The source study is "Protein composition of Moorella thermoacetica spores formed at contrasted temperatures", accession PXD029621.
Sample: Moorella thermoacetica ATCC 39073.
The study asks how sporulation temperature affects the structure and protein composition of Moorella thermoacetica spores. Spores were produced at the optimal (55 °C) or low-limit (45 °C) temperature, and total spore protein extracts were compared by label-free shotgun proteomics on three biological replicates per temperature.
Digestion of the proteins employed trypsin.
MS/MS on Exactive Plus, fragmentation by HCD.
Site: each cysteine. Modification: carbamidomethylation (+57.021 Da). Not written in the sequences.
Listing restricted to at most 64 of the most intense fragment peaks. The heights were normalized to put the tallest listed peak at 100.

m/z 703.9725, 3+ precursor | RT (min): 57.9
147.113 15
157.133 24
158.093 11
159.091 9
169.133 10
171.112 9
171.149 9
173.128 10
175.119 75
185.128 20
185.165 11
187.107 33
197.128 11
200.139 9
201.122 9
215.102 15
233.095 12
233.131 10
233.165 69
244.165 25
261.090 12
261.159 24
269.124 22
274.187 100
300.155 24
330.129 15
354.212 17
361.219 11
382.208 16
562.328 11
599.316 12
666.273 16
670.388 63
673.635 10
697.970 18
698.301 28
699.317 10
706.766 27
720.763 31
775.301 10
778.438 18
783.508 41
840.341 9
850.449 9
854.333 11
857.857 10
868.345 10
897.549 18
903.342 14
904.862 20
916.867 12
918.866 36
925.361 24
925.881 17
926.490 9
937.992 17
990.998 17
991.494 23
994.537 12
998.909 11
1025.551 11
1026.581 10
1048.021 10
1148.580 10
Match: LFNSVTCSFCGEPVAEVR with a calcium ion in place of two protons (+37.947 Da); the site is not settled (about even, 40%); something unlisted (about even, 60%)
Measured neutral mass: 2108.896 Da
Identified fragments: {"y1-NH3": 158.093, "y1": 175.119, "a2": 233.165, "b2": 261.159, "y2": 274.187, "int VAE": 300.155, "y17+++": 666.273, "y6": 670.388, "parent-H2O+++": 697.970, "parent-NH3+++": 698.301, "y13++": 775.301, "y15++": 868.345, "y16-NH3++": 916.867, "y17++": 998.909}